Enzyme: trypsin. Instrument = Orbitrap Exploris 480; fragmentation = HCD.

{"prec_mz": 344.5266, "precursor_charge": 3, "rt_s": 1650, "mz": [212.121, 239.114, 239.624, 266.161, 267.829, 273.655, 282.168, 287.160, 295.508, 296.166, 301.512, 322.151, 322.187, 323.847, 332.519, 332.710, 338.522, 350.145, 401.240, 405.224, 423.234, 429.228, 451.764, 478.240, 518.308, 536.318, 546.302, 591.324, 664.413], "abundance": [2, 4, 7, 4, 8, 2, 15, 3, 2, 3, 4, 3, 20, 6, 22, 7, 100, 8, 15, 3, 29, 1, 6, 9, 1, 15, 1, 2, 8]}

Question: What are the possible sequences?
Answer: ETHKLTFR
Est. probability: 0.99

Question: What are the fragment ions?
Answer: 212.121 (y3(2+)), 239.114 (internal TH), 239.624 (b4-18(2+)), 266.161 (internal HK), 267.829 (y6(3+)), 296.166 (b5-18(2+)), 301.512 (y7(3+)), 322.187 (y2), 332.710 (y5(2+)), 338.522 (p-18(3+)), 350.145 (b3-18), 401.240 (y6(2+)), 405.224 (y3-18), 423.234 (y3), 429.228 (b7(2+)), 451.764 (y7(2+)), 478.240 (b4-18), 518.308 (y4-18), 536.318 (y4), 591.324 (b5-18), 664.413 (y5)